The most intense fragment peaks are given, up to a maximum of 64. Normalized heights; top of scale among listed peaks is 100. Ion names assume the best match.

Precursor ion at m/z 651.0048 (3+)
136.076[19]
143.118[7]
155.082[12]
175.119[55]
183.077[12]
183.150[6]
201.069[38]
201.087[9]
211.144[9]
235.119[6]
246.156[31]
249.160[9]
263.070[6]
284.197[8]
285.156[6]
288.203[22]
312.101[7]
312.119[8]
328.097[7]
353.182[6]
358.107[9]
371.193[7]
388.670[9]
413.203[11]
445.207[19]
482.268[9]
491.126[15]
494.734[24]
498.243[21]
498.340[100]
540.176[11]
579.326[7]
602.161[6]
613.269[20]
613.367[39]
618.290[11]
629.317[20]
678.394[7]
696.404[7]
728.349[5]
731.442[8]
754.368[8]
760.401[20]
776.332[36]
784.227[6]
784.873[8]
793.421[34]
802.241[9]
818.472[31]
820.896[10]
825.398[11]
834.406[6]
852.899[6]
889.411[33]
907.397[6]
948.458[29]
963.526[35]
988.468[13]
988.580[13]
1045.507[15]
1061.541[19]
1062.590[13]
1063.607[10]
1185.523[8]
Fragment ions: Y immonium = 136.076, y1 = 175.119, y6++ = 388.670, y7++ = 445.207, b9++ = 482.268, y4 = 498.243, b5 = 579.326, y5 = 613.269, b6 = 678.394, y6 = 776.332, b7 = 793.421, y7 = 889.411, b9 = 963.526, y9 = 1045.507, b10 = 1062.590
Candidate: DRPPLVDIGVLYDGHER [firm, 99%]
PTMs: none
Precursor mass error: -1.7 ppm
Organism: Drosophila melanogaster
Observed mass: 1949.993 Da
Residues whose order the peaks leave open: D1-L5, G14-E16

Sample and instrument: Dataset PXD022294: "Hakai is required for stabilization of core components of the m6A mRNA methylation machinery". Sampled organism(s): Drosophila melanogaster. The proteins were cleaved with trypsin. The measurements used Q Exactive Plus as the mass spectrometer and HCD for fragmentation.